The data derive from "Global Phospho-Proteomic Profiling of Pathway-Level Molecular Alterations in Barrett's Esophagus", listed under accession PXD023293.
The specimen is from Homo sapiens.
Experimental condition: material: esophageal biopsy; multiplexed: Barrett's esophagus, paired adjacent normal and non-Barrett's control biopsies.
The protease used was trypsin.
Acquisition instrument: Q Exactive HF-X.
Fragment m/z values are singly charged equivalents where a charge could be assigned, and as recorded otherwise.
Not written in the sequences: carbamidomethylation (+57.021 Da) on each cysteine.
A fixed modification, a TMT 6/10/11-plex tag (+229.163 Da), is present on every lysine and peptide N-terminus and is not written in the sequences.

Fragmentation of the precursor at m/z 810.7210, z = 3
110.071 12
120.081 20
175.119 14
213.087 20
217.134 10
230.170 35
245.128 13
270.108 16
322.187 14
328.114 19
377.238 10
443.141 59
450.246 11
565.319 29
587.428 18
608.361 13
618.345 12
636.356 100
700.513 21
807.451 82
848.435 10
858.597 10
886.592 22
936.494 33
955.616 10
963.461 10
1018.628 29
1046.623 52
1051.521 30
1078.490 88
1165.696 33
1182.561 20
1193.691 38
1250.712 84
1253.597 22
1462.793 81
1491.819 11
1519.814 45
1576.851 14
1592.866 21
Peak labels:
- 120.081: imm. F
- 175.119: y1+
- 213.087: int PD
- 217.134: int PF-CO
- 230.170: tag ion
- 245.128: int PF
- 322.187: y2+
- 328.114: int PDD
- 377.238: b1+
- 443.141: int PDDD
- 450.246: y3+
- 565.319: b3+
- 608.361: a4+
- 618.345: b4-H2O+
- 636.356: b4+
- 807.451: y6+
- 848.435: b6+
- 936.494: y7+
- 963.461: b7+
- 1051.521: y8+
- 1078.490: b8+
- 1182.561: y9+
- 1253.597: y10+
Call: FTSAPDDDVAMDEPFLQFR
Probability: 0.99
Calculated monoisotopic mass: 2429.1412 Da | Share of listed intensity explained: 56% | Bonds covered: 14 of 18